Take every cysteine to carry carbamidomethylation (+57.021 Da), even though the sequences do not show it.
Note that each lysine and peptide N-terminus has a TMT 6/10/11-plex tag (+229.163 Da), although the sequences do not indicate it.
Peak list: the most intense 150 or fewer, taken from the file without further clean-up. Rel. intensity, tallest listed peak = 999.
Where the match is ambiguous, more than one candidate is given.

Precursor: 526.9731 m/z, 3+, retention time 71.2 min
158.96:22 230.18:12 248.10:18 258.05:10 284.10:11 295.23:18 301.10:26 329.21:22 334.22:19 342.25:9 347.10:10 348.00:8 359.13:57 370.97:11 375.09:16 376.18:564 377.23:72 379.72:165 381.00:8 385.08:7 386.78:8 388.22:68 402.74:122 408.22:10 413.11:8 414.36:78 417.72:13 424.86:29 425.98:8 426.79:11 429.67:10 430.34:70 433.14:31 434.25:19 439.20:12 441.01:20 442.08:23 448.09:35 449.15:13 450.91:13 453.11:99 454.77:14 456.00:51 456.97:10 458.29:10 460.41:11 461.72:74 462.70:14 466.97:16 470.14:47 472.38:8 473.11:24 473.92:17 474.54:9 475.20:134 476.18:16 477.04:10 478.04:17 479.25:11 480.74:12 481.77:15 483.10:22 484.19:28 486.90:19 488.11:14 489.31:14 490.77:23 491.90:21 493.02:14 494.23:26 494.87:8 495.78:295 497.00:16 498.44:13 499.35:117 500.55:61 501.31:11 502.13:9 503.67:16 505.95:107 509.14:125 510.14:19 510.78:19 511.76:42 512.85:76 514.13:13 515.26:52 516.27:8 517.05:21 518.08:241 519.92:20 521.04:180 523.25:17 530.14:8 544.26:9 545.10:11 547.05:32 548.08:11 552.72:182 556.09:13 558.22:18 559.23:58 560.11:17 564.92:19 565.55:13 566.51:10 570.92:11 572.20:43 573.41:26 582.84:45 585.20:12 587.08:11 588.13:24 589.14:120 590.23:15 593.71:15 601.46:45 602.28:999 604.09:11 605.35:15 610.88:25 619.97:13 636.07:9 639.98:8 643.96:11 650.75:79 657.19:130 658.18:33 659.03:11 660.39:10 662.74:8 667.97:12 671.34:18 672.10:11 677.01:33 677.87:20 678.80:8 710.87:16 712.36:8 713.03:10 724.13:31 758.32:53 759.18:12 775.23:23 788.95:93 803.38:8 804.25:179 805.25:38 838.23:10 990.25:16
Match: EGAAVFWNVK
Estimated confidence: 99%
Molecular formula: C69[13C]8H117N15[15N]2O18
Share of listed intensity explained: 51%
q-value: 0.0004
Protein's organism: Mus musculus
Order not shown by the fragments: G2-V5
Annotation:
  158.96 immonium W
  376.18 y1
  377.23 y1 13C
  402.74 b6^2+
  453.11 y5-17^2+ or y5-18^2+
  461.72 y5^2+
  475.20 y2
  476.18 y2 13C
  495.78 b7^2+
  521.04 precursor-18^3+
  552.72 b8^2+
  572.20 y3-17
  589.14 y3
  590.23 y3 13C
  602.28 b9^2+
  610.88 y9^2+
  657.19 b5
  658.18 b5 13C
  758.32 y4-17
  759.18 y4-17 13C
  775.23 y4
  804.25 b6
  805.25 b6 13C

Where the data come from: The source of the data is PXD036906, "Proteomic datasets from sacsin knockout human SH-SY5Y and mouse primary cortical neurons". organism=Mus musculus. The peptides result from digestion with trypsin. Fragmentation = CID. Fragment m/z values are accurate only to about 0.5.